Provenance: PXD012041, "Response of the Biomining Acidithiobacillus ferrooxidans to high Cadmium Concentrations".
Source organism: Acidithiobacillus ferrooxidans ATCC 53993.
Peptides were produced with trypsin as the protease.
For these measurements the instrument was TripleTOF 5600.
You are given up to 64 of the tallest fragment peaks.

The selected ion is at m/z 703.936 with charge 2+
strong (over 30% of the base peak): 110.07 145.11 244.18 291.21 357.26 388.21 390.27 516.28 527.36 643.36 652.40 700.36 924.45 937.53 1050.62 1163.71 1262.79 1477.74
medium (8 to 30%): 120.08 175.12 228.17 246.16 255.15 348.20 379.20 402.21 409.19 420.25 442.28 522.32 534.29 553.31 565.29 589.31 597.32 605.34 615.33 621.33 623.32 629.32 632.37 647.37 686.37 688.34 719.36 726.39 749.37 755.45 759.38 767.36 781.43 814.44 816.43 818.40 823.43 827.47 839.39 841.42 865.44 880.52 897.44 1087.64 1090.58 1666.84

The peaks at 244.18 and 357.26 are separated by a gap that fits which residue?
The spacing of 113.08 matches leucine or isoleucine (L/I), whose residue mass is 113.08.

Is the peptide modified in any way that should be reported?
Yes, the peptide has an iTRAQ 4-plex tag on the N-terminus.

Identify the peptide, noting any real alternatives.
(+144.10)-VLLGVEPGILPR [0.99]

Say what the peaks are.
145.11,whole tag
175.12,y_1
244.18,b_1
357.26,b_2
527.36,b_4
652.40,y_6
781.43,y_7
880.52,y_8
937.53,y_9
1050.62,y_10
1163.71,y_11